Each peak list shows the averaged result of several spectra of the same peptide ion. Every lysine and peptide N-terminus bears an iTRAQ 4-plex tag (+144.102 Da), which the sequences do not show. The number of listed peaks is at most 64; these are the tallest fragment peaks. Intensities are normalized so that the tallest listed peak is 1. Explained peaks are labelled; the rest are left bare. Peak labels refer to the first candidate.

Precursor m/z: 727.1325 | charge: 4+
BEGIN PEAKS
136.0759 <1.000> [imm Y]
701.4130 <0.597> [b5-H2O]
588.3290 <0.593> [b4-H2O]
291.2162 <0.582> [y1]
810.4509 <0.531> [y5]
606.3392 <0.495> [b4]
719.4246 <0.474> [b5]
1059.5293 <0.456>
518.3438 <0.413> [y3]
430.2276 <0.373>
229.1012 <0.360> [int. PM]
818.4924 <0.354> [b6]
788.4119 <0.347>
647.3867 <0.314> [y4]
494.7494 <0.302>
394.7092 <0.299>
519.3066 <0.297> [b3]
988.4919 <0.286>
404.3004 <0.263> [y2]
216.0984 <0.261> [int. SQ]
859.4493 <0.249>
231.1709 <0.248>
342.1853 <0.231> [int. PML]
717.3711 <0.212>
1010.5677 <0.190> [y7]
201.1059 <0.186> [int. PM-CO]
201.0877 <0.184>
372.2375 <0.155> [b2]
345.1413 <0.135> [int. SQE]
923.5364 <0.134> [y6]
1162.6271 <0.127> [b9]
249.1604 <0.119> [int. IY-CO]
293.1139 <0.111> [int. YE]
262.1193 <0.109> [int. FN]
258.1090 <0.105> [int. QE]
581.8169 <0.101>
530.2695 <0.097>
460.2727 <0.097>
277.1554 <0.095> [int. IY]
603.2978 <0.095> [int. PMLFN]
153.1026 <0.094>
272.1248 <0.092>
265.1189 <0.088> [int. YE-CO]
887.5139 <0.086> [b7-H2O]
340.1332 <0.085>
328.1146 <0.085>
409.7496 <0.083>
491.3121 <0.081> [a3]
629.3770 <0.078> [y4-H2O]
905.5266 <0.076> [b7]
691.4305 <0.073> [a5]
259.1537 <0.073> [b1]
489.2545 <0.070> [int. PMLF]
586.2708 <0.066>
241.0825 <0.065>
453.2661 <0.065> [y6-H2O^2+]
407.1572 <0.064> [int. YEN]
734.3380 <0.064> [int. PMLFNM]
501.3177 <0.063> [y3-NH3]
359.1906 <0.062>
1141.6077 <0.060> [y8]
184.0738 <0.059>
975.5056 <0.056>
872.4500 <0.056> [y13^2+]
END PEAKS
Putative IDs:
  NLFSIVSQEPMLFNMSIYENIK - 0.99
Mods: only the fixed ones
Formula: C127[13C]6H209N29[15N]2O37S2
Theoretical neutral mass: 2904.5009 Da
Explained intensity: 70%
Protein: Multidrug resistance protein 1 (PF3D7_0523000, Q7K6A5)
Protein's organism: Plasmodium falciparum
Residues the ladder does not order: Q8-E9, P10-N14

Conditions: Organism of origin: Plasmodium falciparum. Fragmentation was done with HCD.